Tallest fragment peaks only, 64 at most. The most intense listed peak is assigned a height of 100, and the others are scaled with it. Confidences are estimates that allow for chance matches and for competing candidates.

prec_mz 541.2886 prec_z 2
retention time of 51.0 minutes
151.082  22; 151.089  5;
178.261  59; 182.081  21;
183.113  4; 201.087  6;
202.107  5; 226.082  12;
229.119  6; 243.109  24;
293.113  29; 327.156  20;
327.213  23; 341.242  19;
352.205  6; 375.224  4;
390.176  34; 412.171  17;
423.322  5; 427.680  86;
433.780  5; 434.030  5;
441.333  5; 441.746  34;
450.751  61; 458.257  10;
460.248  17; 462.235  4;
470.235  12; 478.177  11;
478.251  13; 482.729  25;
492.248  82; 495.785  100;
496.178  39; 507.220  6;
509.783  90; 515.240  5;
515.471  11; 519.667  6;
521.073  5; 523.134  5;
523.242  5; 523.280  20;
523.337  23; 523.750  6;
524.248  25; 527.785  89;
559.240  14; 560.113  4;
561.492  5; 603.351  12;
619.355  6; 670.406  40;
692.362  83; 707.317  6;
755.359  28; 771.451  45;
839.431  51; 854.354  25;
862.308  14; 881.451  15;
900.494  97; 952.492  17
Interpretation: VARPVFTEY (99%)
Modifications: none
Molecular formula: C51H76N12O14
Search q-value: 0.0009
From protein: Rho-related BTB domain-containing protein 3 (RHOBTB3, O94955)
Protein positions: 50-58
Organism: Homo sapiens
Order not shown by the fragments: V1-R3, P4-V5
Peak labels: 182.081 y1 | 293.113 y2-18 | 327.213 b3 | 412.171 y3 | 441.746 b8-18^2 | 450.751 b8^2 | 523.337 b5 | 559.240 y4 | 670.406 b6 | 755.359 y6 | 771.451 b7 | 900.494 b8

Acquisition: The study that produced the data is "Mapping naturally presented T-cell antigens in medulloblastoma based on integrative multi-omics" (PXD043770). Sample: Homo sapiens. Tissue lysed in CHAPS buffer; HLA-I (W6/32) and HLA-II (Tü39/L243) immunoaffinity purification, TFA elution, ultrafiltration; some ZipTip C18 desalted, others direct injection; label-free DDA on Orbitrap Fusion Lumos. The sample: material: brain tumor tissue; clinical group: medulloblastoma; extract: HLA class I immunoprecipitation (W6/32). The peptides were measured without protease digestion. For these measurements the instrument was Orbitrap Fusion Lumos and fragmentation was done by CID.